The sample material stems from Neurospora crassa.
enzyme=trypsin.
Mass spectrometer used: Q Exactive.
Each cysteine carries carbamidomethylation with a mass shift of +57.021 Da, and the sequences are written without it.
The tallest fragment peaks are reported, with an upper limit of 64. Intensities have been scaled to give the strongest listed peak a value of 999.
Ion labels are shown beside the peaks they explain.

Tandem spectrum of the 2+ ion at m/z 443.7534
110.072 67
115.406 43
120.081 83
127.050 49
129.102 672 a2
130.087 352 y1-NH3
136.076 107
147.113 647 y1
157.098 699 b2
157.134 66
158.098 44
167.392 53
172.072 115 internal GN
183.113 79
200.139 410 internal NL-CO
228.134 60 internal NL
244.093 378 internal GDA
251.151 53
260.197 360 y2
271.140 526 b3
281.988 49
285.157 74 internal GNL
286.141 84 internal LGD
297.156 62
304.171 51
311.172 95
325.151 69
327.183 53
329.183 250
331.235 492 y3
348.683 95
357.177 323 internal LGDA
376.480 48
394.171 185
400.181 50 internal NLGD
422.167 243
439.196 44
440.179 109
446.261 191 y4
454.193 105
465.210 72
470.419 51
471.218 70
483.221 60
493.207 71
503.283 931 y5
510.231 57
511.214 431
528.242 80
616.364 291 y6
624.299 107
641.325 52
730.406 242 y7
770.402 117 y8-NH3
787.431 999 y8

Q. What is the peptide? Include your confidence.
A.
* VGNLGDAIK [99%]

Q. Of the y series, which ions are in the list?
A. y1, y2, y3, y4, y5, y6, y7 and y8.